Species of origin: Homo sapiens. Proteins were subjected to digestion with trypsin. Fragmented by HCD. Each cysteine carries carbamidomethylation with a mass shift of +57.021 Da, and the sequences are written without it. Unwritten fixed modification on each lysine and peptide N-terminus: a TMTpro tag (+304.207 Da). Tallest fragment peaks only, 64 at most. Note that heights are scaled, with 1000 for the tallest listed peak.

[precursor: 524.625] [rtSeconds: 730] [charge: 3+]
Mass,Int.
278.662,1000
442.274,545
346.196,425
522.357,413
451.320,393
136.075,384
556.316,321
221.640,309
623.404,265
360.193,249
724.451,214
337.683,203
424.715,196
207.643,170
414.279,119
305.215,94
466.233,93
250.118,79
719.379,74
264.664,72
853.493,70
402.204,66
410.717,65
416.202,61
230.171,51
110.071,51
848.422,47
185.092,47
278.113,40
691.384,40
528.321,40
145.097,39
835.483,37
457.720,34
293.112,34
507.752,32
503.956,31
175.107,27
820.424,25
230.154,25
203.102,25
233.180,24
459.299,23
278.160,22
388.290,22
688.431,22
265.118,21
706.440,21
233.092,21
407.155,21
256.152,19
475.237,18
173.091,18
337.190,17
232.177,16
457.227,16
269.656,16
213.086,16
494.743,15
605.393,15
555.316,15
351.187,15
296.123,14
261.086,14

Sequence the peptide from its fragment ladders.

Precursor: m/z 524.625; charge: 3+; neutral mass: 1570.853 Da.

y ladder as read from the C-terminus, with water plus a proton (19.018) as the base:
y1 451.320: +432.302 = K(+304.21)
y2 522.357: +71.037 = A
y3 623.404: +101.047 = T
y4 724.451: +101.047 = T
y5 853.493: +129.042 = E
Gap from the last y ion to MH+: 718.37 = a gap (residues unknown)

Here is the b series, read from the N-terminus and starting from a proton (1.007):
b1 442.274: +441.267 = H with the terminal +304.21
b2 556.316: +114.042 = N
b3 719.379: +163.063 = Y
b4 848.422: +129.043 = E

The peptide that matches is HNYETTAK, with a calculated mass of 1570.860 Da.

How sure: 0.99
Peaks accounted for:
  278.662 b(2)++
  442.274 b(1)+
  522.357 y(2)+
  451.320 y(1)+
  136.075 imm Y
  556.316 b(2)+
  221.640 b(1)++
  623.404 y(3)+
  360.193 b(3)++
  724.451 y(4)+
  424.715 b(4)++
  414.279 a(1)+
  305.215 cleaved tag
  466.233 b(5)-H2O++
  250.118 int NY-CO
  719.379 b(3)+
  853.493 y(5)+
  416.202 b(4)-NH3++
  110.071 imm H
  848.422 b(4)+
  185.092 int TT-H2O
  278.113 int NY
  691.384 a(3)+
  528.321 a(2)+
  145.097 int TA-CO
  835.483 y(5)-H2O+
  293.112 int YE
  175.107 int TT-CO
  820.424 a(4)+
  203.102 int TT
  265.118 int YE-CO
  706.440 y(4)-H2O+
  407.155 int NYE
  475.237 b(5)++
  173.091 int TA
  269.656 b(2)-H2O++
  605.393 y(3)-H2O+
  351.187 b(3)-H2O++